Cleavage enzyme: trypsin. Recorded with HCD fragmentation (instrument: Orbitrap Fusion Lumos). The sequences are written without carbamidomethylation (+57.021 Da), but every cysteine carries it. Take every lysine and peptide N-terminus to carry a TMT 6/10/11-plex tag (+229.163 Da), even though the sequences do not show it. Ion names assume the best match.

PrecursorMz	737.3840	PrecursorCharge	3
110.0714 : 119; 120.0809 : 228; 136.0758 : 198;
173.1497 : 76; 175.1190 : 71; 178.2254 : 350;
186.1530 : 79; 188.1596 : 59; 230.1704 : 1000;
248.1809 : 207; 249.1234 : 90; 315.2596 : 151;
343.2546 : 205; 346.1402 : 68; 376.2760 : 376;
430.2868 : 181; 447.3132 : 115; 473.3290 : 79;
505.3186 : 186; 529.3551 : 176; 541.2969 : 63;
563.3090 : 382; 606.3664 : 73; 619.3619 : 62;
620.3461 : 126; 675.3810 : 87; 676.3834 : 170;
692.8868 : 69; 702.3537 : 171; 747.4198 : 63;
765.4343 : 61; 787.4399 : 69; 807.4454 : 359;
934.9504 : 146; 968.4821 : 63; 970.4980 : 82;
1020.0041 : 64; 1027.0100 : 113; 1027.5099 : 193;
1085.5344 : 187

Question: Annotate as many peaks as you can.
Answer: 230.1704 is tag ion; 563.3090 is y7²⁺; 376.2760 is y1; 807.4454 is b5; 120.0809 is immonium F; 343.2546 is b1; 136.0758 is immonium Y; 1085.5344 is b7; 505.3186 is y2; 430.2868 is b2; 529.3551 is b3; 702.3537 is y9²⁺; 315.2596 is a1; 620.3461 is y3; 249.1234 is int(TF)

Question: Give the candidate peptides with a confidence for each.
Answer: ISVYDYDTFTRDEK
Reliability: very strong

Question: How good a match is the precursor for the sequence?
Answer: Calculated m/z 737.3842 implies an error of -0.3 ppm.